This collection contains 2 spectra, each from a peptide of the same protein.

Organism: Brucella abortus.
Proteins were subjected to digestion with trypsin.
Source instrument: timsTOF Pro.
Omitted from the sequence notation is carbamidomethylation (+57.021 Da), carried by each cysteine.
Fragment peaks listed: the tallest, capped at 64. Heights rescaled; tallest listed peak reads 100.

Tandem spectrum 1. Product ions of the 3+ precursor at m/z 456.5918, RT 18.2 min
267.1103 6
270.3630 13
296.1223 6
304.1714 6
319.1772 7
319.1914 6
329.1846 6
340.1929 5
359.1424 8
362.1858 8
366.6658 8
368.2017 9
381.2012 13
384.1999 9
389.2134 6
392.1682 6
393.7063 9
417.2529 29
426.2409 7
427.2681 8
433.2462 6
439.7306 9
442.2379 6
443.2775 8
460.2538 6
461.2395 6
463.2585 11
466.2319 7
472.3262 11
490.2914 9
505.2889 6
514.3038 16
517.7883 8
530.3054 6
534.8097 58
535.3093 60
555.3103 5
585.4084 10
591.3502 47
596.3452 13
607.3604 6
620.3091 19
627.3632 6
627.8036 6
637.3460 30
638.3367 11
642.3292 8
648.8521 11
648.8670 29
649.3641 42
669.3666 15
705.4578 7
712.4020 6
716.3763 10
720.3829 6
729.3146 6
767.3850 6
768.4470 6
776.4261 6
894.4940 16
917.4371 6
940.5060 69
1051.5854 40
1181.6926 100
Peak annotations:
637.3460: y5
319.1772: y5 2+
940.5060: y7 +FR
534.8097: y8 2+ +K
1181.6926: y9 +I
591.3502: y9 2+
648.8670: y10 2+ +D
620.3091: y5-NH3
776.4261: y6-NH3
1051.5854: y8-NH3
535.3093: y8 2+ isotope
649.3641: y10 2+ isotope
Top hit: ADIKFRPLHDR
Est. probability: 0.99
Other contenders: -

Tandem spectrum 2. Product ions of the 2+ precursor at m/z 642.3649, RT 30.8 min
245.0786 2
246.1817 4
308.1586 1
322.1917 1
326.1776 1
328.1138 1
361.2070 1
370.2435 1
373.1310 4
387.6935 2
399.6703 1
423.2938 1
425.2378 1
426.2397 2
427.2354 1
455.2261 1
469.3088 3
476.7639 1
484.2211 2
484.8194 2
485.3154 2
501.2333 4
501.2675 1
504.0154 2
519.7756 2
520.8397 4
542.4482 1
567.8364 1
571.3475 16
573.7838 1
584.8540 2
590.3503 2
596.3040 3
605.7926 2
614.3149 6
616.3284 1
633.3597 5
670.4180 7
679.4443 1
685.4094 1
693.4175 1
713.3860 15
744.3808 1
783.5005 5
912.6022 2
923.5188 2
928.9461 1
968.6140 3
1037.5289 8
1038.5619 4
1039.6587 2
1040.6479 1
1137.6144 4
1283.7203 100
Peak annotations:
246.1817: y2 +VK
361.2070: y3 +D
571.3475: y5 +PL
670.4180: y6 +V
783.5005: y7 +L
968.6140: y9 +GK
484.8194: y9 2+
1039.6587: y10 +A
584.8540: y11 2+ +E
245.0786: b2 +DE
373.1310: b4 +AG
501.2333: b5 +K
614.3149: b6 +L
713.3860: b7 +V
923.5188: b9 +PL
1038.5619: b10 +D
519.7756: b10 2+
1137.6144: b11 +V
596.3040: b6-H2O
633.3597: precursor-H2O 2+
1283.7203: precursor
370.2435: int(AGKL)
425.2378: int(VPLD)
Top hit: DEAGKLVPLDVK
Est. probability: 0.99
Other contenders: -

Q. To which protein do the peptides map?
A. Co-chaperonin GroES (groES, P0CB34).

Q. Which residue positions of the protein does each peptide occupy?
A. ADIKFRPLHDR (2-12), DEAGKLVPLDVK (52-63).

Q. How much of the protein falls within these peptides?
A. The peptides cover 23 of the 98 residues, i.e. 23%.